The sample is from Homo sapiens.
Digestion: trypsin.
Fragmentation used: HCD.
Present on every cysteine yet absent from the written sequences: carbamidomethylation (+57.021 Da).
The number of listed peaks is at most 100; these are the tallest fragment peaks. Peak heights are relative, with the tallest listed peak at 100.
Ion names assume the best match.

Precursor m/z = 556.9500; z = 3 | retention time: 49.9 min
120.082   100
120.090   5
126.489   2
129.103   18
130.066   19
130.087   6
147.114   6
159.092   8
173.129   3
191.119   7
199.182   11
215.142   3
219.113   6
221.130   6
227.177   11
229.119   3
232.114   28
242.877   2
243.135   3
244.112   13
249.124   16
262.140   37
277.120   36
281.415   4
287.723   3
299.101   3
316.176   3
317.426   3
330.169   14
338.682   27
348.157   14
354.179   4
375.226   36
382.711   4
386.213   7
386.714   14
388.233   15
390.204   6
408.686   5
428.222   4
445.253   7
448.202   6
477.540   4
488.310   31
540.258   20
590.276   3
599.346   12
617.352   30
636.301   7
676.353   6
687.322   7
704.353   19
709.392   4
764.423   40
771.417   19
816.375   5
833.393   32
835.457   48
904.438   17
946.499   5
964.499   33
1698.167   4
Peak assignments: {"120.082": "Imm-F", "129.103": "y1-H2O", "130.087": "y1-NH3", "147.114": "y1", "159.092": "Imm-W", "191.119": "AF-CO internal", "199.182": "IL-CO internal", "219.113": "AF internal", "227.177": "IL internal", "229.119": "LD internal", "243.135": "EI internal", "249.124": "FE-CO internal", "262.140": "y2", "277.120": "FE internal", "348.157": "FEA internal", "354.179": "b3-NH3", "375.226": "y3", "382.711": "y6(2+)", "390.204": "FEI internal", "408.686": "b6-NH3(2+)", "448.202": "NWF internal", "488.310": "y4", "540.258": "b4-NH3", "599.346": "y5-H2O", "617.352": "y5", "676.353": "a5", "687.322": "b5-NH3", "704.353": "b5", "764.423": "y6", "816.375": "b6-NH3", "833.393": "b6", "835.457": "y7", "904.438": "b7", "946.499": "y8-H2O", "964.499": "y8"}
Possible identities:
- KQNWFEAFEILDK with an M+1 precursor [very likely]
Modifications: none | Formula: C79H114N18O22 | Share of listed intensity explained: 74% | Cleavages seen: 8 of 12 | Protein match: Probable serine carboxypeptidase CPVL (CPVL, Q9H3G5) | Location: 280-292 | Species: Homo sapiens | Observed mass: 1667.828 Da (M+1 peak)